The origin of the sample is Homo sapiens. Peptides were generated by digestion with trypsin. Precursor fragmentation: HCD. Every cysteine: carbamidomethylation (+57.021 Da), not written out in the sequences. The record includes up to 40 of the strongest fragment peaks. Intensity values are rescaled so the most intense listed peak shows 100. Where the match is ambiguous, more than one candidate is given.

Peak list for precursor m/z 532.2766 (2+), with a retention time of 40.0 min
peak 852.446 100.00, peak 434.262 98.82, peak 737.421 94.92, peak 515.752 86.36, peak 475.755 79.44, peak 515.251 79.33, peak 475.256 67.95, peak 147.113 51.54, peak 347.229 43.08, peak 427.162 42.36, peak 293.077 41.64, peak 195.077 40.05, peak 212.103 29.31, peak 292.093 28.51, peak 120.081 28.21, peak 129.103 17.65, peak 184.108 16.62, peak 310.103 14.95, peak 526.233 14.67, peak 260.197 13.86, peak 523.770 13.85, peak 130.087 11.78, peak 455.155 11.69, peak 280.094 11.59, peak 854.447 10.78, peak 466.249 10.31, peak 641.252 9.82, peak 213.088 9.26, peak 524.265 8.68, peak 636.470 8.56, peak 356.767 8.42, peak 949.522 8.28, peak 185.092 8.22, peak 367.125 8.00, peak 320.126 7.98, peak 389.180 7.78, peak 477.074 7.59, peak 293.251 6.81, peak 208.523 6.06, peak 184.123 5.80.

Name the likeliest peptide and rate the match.
NPDGFVSSLK
Match probability: 99%

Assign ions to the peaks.
* 120.08 = F immonium
* 129.10 = y1-H2O
* 130.09 = y1-NH3
* 147.11 = y1
* 184.11 = a2
* 185.09 = internal-PD-CO
* 195.08 = b2-NH3
* 212.10 = b2
* 213.09 = internal-PD
* 260.20 = y2
* 310.10 = b3-NH3
* 320.13 = internal-DGF
* 347.23 = y3
* 367.13 = b4-NH3
* 434.26 = y4
* 466.25 = y9-H2O++
* 475.26 = y9++
* 475.76 = y9++ 13C
* 737.42 = y7
* 852.45 = y8

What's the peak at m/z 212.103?
mz=212.103; ion=b2; description=the first 2 residues (NP), charge 1+

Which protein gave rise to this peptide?
Decapping and exoribonuclease protein (DXO, O77932), residues 295 to 304.